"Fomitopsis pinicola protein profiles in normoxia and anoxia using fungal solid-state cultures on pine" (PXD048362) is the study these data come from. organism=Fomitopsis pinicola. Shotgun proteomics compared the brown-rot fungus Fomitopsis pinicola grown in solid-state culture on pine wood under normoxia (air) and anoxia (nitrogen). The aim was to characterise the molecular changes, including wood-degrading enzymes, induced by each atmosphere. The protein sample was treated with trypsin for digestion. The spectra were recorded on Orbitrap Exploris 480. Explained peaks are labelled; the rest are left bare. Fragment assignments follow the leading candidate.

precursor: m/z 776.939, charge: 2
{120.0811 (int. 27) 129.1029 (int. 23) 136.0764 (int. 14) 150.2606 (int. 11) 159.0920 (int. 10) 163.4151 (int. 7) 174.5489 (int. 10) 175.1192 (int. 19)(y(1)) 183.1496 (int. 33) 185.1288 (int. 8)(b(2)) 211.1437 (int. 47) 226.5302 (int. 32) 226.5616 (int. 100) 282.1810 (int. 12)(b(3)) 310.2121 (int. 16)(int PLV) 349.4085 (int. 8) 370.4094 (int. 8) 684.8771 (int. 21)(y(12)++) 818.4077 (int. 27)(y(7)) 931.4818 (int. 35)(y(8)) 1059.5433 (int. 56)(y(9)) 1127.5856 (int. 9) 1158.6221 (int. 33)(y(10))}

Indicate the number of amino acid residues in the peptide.
It has 14 residues.

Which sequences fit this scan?
LAPLVQLESQLADR
Conf.: confident, 99%

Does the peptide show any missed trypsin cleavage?
The peptide contains none.

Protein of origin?
G-protein alpha subunit (FOMPIDRAFT_67446, S8ERB1, Fomitopsis schrenkii), residues 193 to 206.

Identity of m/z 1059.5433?
The signal at m/z 1059.5433 is annotated y(9): the last 9 residues (QLESQLADR), charge 1+.